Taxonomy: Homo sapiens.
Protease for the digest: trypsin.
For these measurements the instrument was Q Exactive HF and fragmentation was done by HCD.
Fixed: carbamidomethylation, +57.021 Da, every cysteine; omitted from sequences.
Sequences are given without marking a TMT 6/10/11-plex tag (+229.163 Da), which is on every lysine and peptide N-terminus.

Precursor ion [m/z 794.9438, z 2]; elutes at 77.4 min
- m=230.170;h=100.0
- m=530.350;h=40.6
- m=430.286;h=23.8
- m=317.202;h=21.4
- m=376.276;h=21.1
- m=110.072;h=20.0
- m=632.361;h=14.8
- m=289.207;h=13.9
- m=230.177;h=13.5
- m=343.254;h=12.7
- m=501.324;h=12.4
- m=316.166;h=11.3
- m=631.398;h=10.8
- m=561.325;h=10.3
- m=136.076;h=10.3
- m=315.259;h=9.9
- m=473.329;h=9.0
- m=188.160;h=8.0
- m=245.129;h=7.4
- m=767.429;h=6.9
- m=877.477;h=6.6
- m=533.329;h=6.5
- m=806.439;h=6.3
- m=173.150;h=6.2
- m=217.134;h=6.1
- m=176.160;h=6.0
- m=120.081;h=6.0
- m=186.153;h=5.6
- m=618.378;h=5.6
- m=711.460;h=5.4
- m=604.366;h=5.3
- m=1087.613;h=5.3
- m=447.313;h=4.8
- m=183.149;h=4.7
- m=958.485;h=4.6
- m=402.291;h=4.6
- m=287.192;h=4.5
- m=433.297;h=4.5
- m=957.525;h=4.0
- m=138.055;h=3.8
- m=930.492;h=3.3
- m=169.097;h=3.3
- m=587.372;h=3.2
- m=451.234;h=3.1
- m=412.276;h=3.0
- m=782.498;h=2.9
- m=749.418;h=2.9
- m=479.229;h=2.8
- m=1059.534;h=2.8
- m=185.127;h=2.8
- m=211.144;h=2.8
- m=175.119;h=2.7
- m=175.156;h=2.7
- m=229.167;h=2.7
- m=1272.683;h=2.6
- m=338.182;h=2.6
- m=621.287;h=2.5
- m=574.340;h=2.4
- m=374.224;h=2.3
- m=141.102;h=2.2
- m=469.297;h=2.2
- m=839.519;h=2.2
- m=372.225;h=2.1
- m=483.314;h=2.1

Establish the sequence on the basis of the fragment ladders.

Taking the precursor at m/z 794.9438 with its charge of 2+, we get a neutral mass of 1587.873 Da.

The y ions, taken from the C-terminus, build up from water plus a proton (19.018):
y1 376.276: +357.258 = K(+229.16)
y2 433.297: +57.021 = G
y3 530.350: +97.053 = P
y4 631.398: +101.048 = T
y6 957.525: +326.127 = perhaps Y + Y
y 1272.683: +315.158 = an unread stretch
Between the last y ion and the whole peptide (MH+): 316.20 = S with the terminal +229.16

The b series goes from the N-terminus, and its starting value is a proton (1.007):
b1 317.202: +316.195 = S with the terminal +229.16
b3 561.325: +244.123 = a gap that could be F + P, or L/I + M
b4 632.361: +71.036 = A
b6 958.485: +326.124 = perhaps Y + Y
b7 1059.534: +101.049 = T
What remains between the final b ion and the whole peptide (MH+, less water)? 511.34 = an unread stretch

From these steps alone: S[244.123]A[326.124]TPGK.

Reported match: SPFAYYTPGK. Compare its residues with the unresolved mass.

244.123: PF, 244.121 by calculation
326.124: YY, 326.127 by calculation
The whole peptide comes to 1587.870 Da, against 1587.873 measured.

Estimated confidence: 0.99
Peak identities:
y(1)	376.276
y(2)	433.297
y(3)	530.350
y(4)	631.398
y(6)	957.525
y(9)	1272.683
b(1)	317.202
b(3)	561.325
b(4)	632.361
b(6)	958.485
b(7)	1059.534
a(1)	289.207
a(3)	533.329
a(4)	604.366
a(6)	930.492
internal PFA	316.166
internal PFAY	479.229
imm. F	120.081
imm. Y	136.076
cleaved tag	230.170
Probable co-eluting peptide: LSAPLAGMGNAK, charge 2, m/z 794.47; its peaks: b(2) 430.286, y(2) 447.313, b(3) 501.324, y(4) 618.378, b(5) 711.460, y(5) 749.418, b(6) 782.498, y(6) 806.439, b(7) 839.519, y(7) 877.477, y(9) 1087.613